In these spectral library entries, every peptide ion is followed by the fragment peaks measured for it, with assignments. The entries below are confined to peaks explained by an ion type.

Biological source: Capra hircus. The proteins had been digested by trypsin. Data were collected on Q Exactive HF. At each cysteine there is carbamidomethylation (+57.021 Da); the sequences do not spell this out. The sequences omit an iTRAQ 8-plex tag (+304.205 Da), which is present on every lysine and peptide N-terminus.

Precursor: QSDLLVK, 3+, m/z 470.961
101.071, 64 [imm. Q]
275.695, 24 [y2++]
305.209, 120 [intact tag]
405.271, 34 [a1+]
433.266, 241 [b1+]
451.313, 579 [y1+]
503.277, 24 [b2-NH3+]
520.299, 57 [b2+]
550.383, 243 [y2+]
635.326, 1000 [b3+]
663.463, 43 [y3+]
720.410, 85 [a4+]
748.409, 301 [b4+]
861.495, 48 [b5+]
Confidence: high, 98%

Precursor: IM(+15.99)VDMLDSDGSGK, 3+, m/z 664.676
104.053, 390 [imm. M]
242.077, 53 [internal SDG-H2O]
260.088, 73 [internal SDG]
305.208, 383 [intact tag]
317.693, 47 [y4-H2O++]
362.138, 185 [internal M(+15.99)VD]
390.296, 129 [a1+]
418.293, 1000 [b1+]
451.313, 372 [y1+]
501.331, 198 [b2-CH4SO+]
508.336, 627 [y2+]
565.328, 517 [b2+]
595.370, 171 [y3+]
600.398, 42 [b3-CH4SO+]
652.389, 320 [y4+]
715.426, 418 [b4-CH4SO+]
767.421, 81 [y5+]
779.424, 800 [b4+]
854.446, 71 [y6+]
882.471, 89 [a5+]
910.465, 293 [b5+]
951.461, 61 [y7-H2O+]
969.485, 78 [y7+]
Confidence: high, 99%